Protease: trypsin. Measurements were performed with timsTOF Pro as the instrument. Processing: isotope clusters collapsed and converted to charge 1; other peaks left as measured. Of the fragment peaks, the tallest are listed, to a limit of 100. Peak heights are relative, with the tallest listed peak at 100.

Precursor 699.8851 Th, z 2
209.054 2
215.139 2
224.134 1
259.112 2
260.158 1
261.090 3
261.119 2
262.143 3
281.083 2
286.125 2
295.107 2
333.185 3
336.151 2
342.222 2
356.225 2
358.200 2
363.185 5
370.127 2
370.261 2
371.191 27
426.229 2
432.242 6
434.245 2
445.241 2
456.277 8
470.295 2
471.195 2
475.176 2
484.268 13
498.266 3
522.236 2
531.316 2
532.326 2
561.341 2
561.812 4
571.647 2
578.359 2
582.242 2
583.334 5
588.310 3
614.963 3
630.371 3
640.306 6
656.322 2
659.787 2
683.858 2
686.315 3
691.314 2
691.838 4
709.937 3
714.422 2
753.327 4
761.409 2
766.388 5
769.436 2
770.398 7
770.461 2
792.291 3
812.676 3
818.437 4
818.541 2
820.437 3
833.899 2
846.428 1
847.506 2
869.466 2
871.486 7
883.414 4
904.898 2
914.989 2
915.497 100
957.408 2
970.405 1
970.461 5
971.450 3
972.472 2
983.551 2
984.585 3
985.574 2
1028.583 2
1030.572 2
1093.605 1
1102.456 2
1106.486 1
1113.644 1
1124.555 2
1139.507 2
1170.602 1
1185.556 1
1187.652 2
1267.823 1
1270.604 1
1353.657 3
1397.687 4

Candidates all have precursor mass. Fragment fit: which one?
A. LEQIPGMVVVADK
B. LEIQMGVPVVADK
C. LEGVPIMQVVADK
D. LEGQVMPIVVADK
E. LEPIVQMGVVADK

(A)

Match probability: 0.99
Annotation: {"215.139": "a2", "262.143": "y2", "371.191": "b3", "432.242": "y4", "456.277": "a4", "484.268": "b4", "531.316": "y5", "630.371": "y6", "761.409": "y7", "818.437": "y8", "915.497": "y9", "1028.583": "y10"}